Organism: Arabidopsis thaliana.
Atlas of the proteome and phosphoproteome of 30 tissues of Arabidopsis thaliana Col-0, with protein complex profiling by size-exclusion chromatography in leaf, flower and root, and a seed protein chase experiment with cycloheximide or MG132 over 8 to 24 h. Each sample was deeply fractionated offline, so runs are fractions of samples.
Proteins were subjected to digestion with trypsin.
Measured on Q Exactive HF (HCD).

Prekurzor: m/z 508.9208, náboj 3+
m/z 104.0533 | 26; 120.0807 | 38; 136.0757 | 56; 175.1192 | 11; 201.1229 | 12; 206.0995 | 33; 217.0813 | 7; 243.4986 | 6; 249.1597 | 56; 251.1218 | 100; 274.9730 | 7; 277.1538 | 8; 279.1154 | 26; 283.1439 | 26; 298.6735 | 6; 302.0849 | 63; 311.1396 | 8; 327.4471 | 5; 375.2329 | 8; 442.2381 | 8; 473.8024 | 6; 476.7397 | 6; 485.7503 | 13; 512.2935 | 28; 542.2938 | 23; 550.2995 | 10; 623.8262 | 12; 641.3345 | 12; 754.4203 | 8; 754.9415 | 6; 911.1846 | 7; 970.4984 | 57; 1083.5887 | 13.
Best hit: MFYLSELEHSLR
Certainty: 99%
Modified residues: none; Chemical formula: C69H105N17O20S; Theoretical neutral mass: 1523.7442 Da; Precursor mass error: -2.4 ppm; Bonds covered: 9 of 11; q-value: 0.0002; Order not shown by the fragments: M1-F2, S10-L11
Fragment matches: imm M at 104.0533 | imm F at 120.0807 | imm Y at 136.0757 | y1 at 175.1192 | internal-LS at 201.1229 | internal-SE at 217.0813 | internal-YL-CO at 249.1597 | a2 at 251.1218 | internal-YL at 277.1538 | b2 at 279.1154 | internal-FY-CO at 283.1439 | internal-FY at 311.1396 | y3 at 375.2329 | y7^2+ at 442.2381 | y8-H2O^2+ at 476.7397 | y8^2+ at 485.7503 | y4 at 512.2935 | y9^2+ at 542.2938 | y10^2+ at 623.8262 | y5 at 641.3345 | y6 at 754.4203 | y8 at 970.4984 | y9 at 1083.5887